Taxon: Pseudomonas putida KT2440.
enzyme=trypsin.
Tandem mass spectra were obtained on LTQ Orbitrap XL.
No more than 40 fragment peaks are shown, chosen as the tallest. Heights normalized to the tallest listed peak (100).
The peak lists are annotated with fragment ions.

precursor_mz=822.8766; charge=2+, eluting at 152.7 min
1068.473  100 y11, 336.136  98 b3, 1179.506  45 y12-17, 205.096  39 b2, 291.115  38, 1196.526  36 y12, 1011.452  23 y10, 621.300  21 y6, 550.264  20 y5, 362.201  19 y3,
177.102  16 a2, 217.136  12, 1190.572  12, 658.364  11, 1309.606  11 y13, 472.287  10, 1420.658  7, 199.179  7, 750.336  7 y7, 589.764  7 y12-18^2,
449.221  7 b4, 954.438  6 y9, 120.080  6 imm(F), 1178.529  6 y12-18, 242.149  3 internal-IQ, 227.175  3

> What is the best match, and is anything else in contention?
  GFMIQGGGFEAGMSQK (0.99)

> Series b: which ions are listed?
b2, b3 and b4.

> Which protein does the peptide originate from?
Peptidyl-prolyl cis-trans isomerase (ppiB, Q88IU6), residues 49 to 64.